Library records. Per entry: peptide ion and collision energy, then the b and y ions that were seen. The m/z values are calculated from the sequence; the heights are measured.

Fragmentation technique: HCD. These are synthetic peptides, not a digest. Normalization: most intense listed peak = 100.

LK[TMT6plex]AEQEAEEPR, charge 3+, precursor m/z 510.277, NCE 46
(175.119 : 36) y1
(272.172 : 100) y2
(401.214 : 10) y3
(471.349 : 50) b2
(530.257 : 10) y4
(542.386 : 16) b3
(601.294 : 22) y5
(671.429 : 7) b4
(730.337 : 12) y6
(858.395 : 4) y7

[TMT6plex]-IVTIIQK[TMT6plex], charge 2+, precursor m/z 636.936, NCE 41
(343.254 : 100) b1
(376.276 : 49) y1
(442.323 : 52) b2
(504.334 : 49) y2
(543.370 : 70) b3
(617.418 : 42) y3
(656.454 : 37) b4
(730.502 : 14) y4
(769.539 : 17) b5
(831.550 : 22) y5
(897.597 : 5) b6
(930.619 : 17) y6

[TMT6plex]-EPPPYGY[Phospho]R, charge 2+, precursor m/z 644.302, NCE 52
(175.119 : 61) y1
(359.213 : 100) b1
(368.147 : 5) y5++
(416.673 : 2) y6++
(418.149 : 9) y2
(456.266 : 87) b2
(475.170 : 22) y3
(553.318 : 1) b3
(638.233 : 21) y4
(735.286 : 34) y5
(832.339 : 15) y6
(929.392 : 8) y7

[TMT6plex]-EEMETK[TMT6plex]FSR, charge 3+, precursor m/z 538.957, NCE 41
(175.119 : 90) y1
(359.213 : 65) b1
(409.219 : 21) y3
(434.266 : 37) y5++
(488.255 : 100) b2
(564.308 : 21) y7++
(603.826 : 69) b6++
(619.296 : 50) b3
(628.829 : 31) y8++
(677.360 : 23) b7++
(720.876 : 65) b8++
(748.339 : 71) b4
(849.386 : 25) b5
(996.568 : 21) y6

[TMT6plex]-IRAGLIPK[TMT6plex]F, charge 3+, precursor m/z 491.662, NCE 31
(166.086 : 5) y1
(250.181 : 3) b2++
(310.702 : 19) y3++
(314.211 : 2) b4++
(343.254 : 3) b1
(370.753 : 14) b5++
(427.295 : 32) b6++
(475.821 : 4) b7++
(523.344 : 12) y2
(620.397 : 100) y3
(654.450 : 2) b8++
(733.481 : 6) y4
(740.498 : 13) b5
(853.582 : 21) b6
(903.586 : 1) y6
(974.624 : 2) y7

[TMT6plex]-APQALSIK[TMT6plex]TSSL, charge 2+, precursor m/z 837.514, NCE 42
(219.134 : 2) y2
(301.207 : 100) b1
(398.260 : 5) b2
(526.319 : 18) b3
(597.356 : 22) b4
(634.411 : 4) b8++
(684.934 : 2) b9++
(710.440 : 13) b5
(728.450 : 3) b10++
(764.472 : 21) y5
(797.472 : 14) b6
(877.556 : 7) y6
(910.556 : 4) b7
(964.588 : 14) y7
(1077.672 : 5) y8
(1148.709 : 6) y9
(1276.767 : 2) y10
(1373.820 : 8) y11

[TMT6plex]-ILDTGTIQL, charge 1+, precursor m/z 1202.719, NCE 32
(260.160 : 4) y2
(343.254 : 49) b1
(373.245 : 1) y3
(456.338 : 35) b2
(571.365 : 100) b3
(672.413 : 26) b4
(729.434 : 25) b5
(830.482 : 63) b6
(860.472 : 1) y8
(943.566 : 37) b7
(1071.625 : 27) b8

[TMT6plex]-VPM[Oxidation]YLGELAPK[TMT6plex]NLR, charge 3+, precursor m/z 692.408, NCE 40
(175.119 : 27) y1
(288.203 : 4) y2
(329.239 : 100) b1
(402.246 : 4) y3
(426.291 : 2) b2
(428.782 : 15) y5++
(464.301 : 7) y6++
(520.843 : 16) y7++
(573.327 : 10) b3
(585.364 : 2) y8++
(613.875 : 9) y9++
(670.417 : 7) y10++
(736.390 : 7) b4
(751.948 : 11) y11++
(856.557 : 20) y5
(873.992 : 2) y13++
(927.594 : 13) y6
(1035.538 : 2) b7
(1040.678 : 6) y7
(1169.720 : 3) y8
(1226.742 : 15) y9
(1339.826 : 5) y10
(1502.889 : 2) y11

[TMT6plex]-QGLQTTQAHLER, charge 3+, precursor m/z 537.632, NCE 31
(175.119 : 26) y1
(277.656 : 30) y4++
(304.162 : 12) y2
(313.174 : 14) y5++
(377.204 : 4) y6++
(415.250 : 38) b2
(417.246 : 39) y3
(427.728 : 16) y7++
(478.251 : 20) y8++
(528.334 : 100) b3
(554.305 : 73) y4
(597.825 : 19) b9++
(625.342 : 88) y5
(654.367 : 6) b10++
(656.393 : 76) b4
(718.888 : 7) b11++
(753.400 : 76) y6
(757.441 : 27) b5
(854.448 : 53) y7
(858.488 : 20) b6
(955.496 : 45) y8
(986.547 : 6) b7
(1057.584 : 15) b8

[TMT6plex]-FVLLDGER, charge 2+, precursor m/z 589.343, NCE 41
(175.119 : 48) y1
(304.162 : 2) y2
(361.183 : 100) y3
(377.239 : 35) b1
(476.210 : 4) y4
(476.307 : 38) b2
(589.391 : 26) b3
(702.378 : 5) y6
(702.475 : 7) b4
(801.446 : 9) y7
(817.502 : 20) b5
(874.524 : 5) b6

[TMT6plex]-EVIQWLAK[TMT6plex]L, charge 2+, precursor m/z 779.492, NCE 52
(359.213 : 100) b1
(430.284 : 24) y5++
(458.281 : 48) b2
(489.360 : 4) y2
(560.397 : 6) y3
(571.365 : 21) b3
(673.481 : 2) y4
(699.424 : 15) b4
(885.503 : 1) b5

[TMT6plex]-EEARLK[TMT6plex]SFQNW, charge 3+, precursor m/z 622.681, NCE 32
(205.097 : 17) y1
(359.213 : 17) b1
(488.255 : 67) b2
(689.893 : 100) y9++
(754.415 : 50) y10++
(774.451 : 33) b9++
(831.472 : 33) b10++

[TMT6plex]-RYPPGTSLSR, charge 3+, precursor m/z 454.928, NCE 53
(175.119 : 97) y1
(188.121 : 2) y3++
(193.639 : 100) b1++
(262.151 : 23) y2
(323.697 : 16) b3++
(372.224 : 7) b4++
(375.235 : 11) y3
(386.271 : 29) b1
(400.734 : 10) b5++
(407.725 : 2) y8++
(451.258 : 3) b6++
(462.267 : 18) y4
(549.335 : 4) b2
(563.315 : 8) y5
(620.336 : 20) y6
(717.389 : 19) y7
(800.462 : 2) b5
(814.442 : 4) y8
(977.505 : 1) y9